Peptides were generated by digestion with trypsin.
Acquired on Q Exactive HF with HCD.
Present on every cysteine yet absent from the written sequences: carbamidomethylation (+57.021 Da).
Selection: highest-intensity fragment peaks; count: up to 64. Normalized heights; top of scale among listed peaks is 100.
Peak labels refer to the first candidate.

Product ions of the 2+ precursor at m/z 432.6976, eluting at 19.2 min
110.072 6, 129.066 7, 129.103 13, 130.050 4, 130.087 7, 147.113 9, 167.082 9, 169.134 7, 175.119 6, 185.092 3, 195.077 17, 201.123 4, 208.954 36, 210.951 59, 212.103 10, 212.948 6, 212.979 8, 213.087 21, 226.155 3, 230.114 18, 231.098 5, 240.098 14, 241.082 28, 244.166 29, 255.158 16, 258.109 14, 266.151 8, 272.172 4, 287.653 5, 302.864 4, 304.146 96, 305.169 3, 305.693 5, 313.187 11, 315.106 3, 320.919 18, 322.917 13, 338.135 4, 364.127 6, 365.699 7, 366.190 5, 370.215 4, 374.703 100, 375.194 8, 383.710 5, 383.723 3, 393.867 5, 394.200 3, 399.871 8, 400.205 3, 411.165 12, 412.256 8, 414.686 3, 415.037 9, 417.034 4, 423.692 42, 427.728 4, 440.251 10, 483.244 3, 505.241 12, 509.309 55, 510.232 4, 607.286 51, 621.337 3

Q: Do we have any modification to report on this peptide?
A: Yes; phosphorylation on S5.

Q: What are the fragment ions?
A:
- 147.113: y1
- 244.166: y2
- 411.165: y3
- 510.232: y4
- 607.286: y5
- 304.146: y5^2
- 258.109: b2
- 129.103: y1-H2O
- 130.087: y1-NH3
- 226.155: y2-H2O
- 313.187: y3-H3PO4
- 412.256: y4-H3PO4
- 509.309: y5-H3PO4
- 255.158: y5-H3PO4^2
- 240.098: b2-H2O
- 241.082: b2-NH3
- 338.135: b3-NH3
- 230.114: a2
- 383.710: parent-H3PO4^2
- 423.692: parent-H2O^2
- 364.127: internal-PVS[+79.9663]

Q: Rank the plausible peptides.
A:
- QEPVS[+79.9663]PK (0.99)

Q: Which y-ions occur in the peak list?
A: y1, y2, y3, y4 and y5.